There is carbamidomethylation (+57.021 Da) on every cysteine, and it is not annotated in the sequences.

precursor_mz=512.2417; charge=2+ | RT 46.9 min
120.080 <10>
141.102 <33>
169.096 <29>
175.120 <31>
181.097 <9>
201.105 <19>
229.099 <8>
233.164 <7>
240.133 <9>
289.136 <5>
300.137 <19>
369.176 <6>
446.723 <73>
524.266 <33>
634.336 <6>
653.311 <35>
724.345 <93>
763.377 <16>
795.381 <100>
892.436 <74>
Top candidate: MPAAEAFMR - very high
Mods: none
Formula: C44H70N12O12S2
Bond coverage: 6 of 8
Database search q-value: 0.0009
Neutral mass: 1022.469 Da
Matched peaks: 795.381: y7, 724.345: y6, 892.436: y8, 446.723: y8^2+, 653.311: y5, 141.102: int(PA-28), 524.266: y4, 175.120: y1, 169.096: int(PA), 201.105: a2, 300.137: b3, 120.080: imm. F, 240.133: int(PAA), 229.099: b2, 369.176: int(PAAE), 289.136: y2-17

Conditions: Virions purified by sucrose gradient, lysed in 0.5% SDS at 65°C, TCA precipitated, reduced with DTT, alkylated with iodoacetamide, trypsin digested; nanoLC-MS/MS on EASY-nLC 1200 with Q Exactive Plus, Mascot search. Experimental condition: organism: Medusavirus; material: purified virus particles; extract: whole virion proteins, tryptic digest; genome: AP018495. Digestion protease: trypsin. Spectra were acquired on Q Exactive Plus.